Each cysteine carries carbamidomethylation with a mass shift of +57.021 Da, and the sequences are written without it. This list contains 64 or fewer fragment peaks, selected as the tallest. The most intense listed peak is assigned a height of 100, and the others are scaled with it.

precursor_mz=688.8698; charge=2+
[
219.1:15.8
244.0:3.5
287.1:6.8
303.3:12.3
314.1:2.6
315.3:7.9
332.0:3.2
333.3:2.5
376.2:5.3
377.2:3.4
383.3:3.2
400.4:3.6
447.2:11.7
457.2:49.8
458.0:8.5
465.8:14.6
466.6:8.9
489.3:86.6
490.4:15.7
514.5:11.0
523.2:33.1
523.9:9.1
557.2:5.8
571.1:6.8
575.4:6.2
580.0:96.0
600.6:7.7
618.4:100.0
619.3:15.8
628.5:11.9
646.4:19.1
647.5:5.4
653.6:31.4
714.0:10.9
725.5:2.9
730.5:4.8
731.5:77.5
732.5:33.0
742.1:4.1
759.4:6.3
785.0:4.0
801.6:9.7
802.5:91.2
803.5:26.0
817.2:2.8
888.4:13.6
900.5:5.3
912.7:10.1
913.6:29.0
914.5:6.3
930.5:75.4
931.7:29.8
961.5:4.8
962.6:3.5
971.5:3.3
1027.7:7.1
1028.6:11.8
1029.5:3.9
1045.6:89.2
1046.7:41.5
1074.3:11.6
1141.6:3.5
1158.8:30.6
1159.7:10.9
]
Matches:
#1 AFIDQALEWKR, firm, 99%
Mods: none | Elemental formula: C64H97N17O17 | Mass error: +0.2 ppm | Neutral mass: 1375.725 Da
Peak annotations: 219.1: b2; 303.3: y2; 314.1: b3-H2O; 447.2: b4; 465.8: y7++; 489.3: y3; 490.4: y3 isotope; 514.5: y8-H2O++; 523.2: y8++; 575.4: b5; 580.0: y9++; 618.4: y4; 619.3: y4 isotope; 646.4: b6; 647.5: b6 isotope; 653.6: y10++; 731.5: y5; 732.5: y5 isotope; 759.4: b7; 802.5: y6; 803.5: y6 isotope; 888.4: b8; 913.6: y7-NH3; 914.5: y7-NH3 isotope; 930.5: y7; 931.7: y7 isotope; 1027.7: y8-H2O; 1028.6: y8-NH3; 1029.5: y8-NH3 isotope; 1045.6: y8; 1046.7: y8 isotope; 1141.6: y9-NH3; 1158.8: y9; 1159.7: y9 isotope

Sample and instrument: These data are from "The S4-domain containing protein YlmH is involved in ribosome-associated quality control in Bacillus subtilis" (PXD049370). Derived from Bacillus subtilis subsp. subtilis str. 168. Sample details: strain: 168; material: cells; medium: LB; extract: anti-FLAG affinity pull-down, in-gel tryptic digest. Digested with trypsin. For these measurements the instrument was Q Exactive Plus. Fragment masses are of low resolution, good to about 0.5 m/z.